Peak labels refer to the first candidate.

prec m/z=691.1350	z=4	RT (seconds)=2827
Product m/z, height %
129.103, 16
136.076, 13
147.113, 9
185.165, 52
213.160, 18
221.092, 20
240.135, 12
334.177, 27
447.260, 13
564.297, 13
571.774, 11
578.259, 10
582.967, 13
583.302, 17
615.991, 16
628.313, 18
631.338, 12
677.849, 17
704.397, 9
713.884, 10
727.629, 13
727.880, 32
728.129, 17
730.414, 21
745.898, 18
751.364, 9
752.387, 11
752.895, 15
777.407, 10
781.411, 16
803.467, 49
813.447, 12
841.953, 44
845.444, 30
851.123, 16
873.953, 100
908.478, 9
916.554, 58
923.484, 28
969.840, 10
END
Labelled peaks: 129.103 is y1-18, 136.076 is imm Y, 147.113 is y1, 185.165 is a2, 213.160 is b2, 221.092 is int(YG), 334.177 is int(YGL), 447.260 is int(YGLL), 582.967 is y17^3, 583.302 is y17^3 M+1, 615.991 is y18^3, 745.898 is y13^2, 781.411 is y14^2, 803.467 is b7, 813.447 is y16-64^2, 841.953 is y17-64^2, 845.444 is y16^2, 873.953 is y17^2, 916.554 is b8, 923.484 is y18^2
Top candidate: LVEKYGLLVGGAASHRYDLGGLVM(+15.99)VK
Probability: 90%
PTMs: oxidation on M24
Chemical formula: C125H205N33O35S
Intensity explained: 67%
Cleavages seen: 8 of 25
Protein: Nicotinate-nucleotide pyrophosphorylase [carboxylating] (QPRT, Q15274)
Residues: 146-171
Neutral mass: 2760.511 Da

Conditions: Sample organism: Homo sapiens. The digesting enzyme was trypsin. Fragmentation method: HCD.